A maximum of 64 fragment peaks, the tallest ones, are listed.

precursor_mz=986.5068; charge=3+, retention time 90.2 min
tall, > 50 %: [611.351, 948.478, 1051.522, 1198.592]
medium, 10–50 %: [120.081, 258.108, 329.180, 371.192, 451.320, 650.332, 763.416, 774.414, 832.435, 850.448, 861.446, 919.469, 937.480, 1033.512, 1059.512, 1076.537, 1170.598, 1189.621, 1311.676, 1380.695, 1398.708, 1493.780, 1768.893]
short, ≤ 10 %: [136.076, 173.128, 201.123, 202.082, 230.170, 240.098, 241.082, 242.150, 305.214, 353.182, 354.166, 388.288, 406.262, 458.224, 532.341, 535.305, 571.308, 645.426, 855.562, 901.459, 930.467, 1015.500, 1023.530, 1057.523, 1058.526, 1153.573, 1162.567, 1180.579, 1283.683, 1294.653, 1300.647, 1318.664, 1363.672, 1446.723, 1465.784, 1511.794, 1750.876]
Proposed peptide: (+304.21)-TEDLSSNFLSLQEIQSSYC(+57.02)K(+304.21) (prob. 99%)
Calculated mass: 2956.4985 Da
Precursor error: +0.0 ppm
Intensity explained: 93%
Protein: Myotubularin-related protein 12 (Mtmr12, Q5FVM6)
Species: Rattus norvegicus
Measured neutral mass: 2956.499 Da
Fragment annotation:
120.08  Imm-F
136.08  Imm-Y
173.13  internal-LS-CO
201.12  internal-LS
202.08  internal-SN
240.10  internal-QE-H2O
242.15  internal-LQ
258.11  internal-QE
305.21  intact tag
329.18  internal-SLQ
353.18  internal-LQE-H2O
371.19  internal-LQE
406.26  b1
451.32  y1
458.22  internal-SLQE
535.31  b2
611.35  y2
650.33  b3
763.42  b4
774.41  y3
832.44  b5-H2O
850.45  b5
861.45  y4
919.47  b6-H2O
930.47  y5-H2O
937.48  b6
948.48  y5
1023.53  a7
1033.51  b7-H2O
1051.52  b7
1058.53  y6-H2O
1059.51  y6-NH3
1076.54  y6
1170.60  a8
1180.58  b8-H2O
1189.62  y7
1198.59  b8
1283.68  a9
1294.65  b9-NH3
1300.65  y8-H2O
1311.68  b9
1318.66  y8
1380.70  b10-H2O
1398.71  b10
1446.72  y9
1493.78  b11-H2O
1511.79  b11
1750.88  b13-H2O
1768.89  b13

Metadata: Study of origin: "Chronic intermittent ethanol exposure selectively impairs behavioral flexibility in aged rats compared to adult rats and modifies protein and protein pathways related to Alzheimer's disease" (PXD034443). The sample was prepared from Rattus norvegicus. Sample conditions: material: hippocampus; time: aged (70 weeks old at start); tmt mix: ethanol gavage and water gavage rats; fraction: 3. The protease here was trypsin. The mass spectrometer used for acquisition was Q Exactive HF.